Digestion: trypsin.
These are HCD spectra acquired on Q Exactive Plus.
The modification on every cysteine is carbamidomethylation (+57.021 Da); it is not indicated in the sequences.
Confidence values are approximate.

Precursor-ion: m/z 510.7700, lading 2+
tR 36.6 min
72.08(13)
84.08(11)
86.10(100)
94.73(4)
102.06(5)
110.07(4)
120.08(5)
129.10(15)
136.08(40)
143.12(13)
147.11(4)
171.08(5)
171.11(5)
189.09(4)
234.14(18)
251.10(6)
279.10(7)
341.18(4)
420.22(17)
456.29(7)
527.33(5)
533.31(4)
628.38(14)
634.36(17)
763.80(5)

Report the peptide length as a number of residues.
It contains 9 residues.

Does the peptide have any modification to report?
No modification to report.

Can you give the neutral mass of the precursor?
The expression (m/z − 1.00728) × 2 evaluates to 1019.525 Da.

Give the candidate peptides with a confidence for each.
ESGLTIWSK (prob. 99%)

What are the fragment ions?
Imm-K-NH3 (84.08) | Imm-L/I (86.10) | a1 (102.06) | y1-H2O (129.10) | internal-GL-CO (143.12) | y1 (147.11) | internal-GL (171.11) | a2 (189.09) | y2 (234.14) | y3 (420.22) | y4 (533.31) | y5 (634.36)

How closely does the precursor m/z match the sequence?
m/z (calc) = 510.7717; error = -3.2 ppm.

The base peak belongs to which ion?
The ion observed at m/z 86.10 is Imm-L/I. It represents the immonium ion of leucine or isoleucine.